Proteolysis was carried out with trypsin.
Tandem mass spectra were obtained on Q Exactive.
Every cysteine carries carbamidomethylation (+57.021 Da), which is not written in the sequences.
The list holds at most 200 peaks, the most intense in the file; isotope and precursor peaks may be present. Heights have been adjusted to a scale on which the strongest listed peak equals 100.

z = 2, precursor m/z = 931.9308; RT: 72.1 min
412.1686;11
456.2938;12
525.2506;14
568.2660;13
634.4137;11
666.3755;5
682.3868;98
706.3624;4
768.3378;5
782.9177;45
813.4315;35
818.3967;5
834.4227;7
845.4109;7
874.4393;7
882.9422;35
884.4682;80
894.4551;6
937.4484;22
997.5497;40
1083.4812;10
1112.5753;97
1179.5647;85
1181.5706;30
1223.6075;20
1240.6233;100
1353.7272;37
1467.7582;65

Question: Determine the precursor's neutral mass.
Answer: It comes to 1861.847 Da, via (m/z − 1.00728) × 2.

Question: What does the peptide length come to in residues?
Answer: Peptide length = 16 residues.

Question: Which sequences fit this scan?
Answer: S(+79.97)MPNLQDIAMPELAPR (prob. 0.99)

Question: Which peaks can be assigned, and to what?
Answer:
ion	m/z
y(4)	456.2938
y(6)	682.3868
y(7)	813.4315
y(8)	884.4682
y(9)	997.5497
y(10)	1112.5753
y(11)	1240.6233
y(12)	1353.7272
y(13)	1467.7582
y(14)^2	782.9177
y(11)-NH3	1223.6075
b(4)-H3PO4	412.1686
b(5)-H3PO4	525.2506
b(7)-H3PO4	768.3378
b(10)-H3PO4	1083.4812
prec-H3PO4^2	882.9422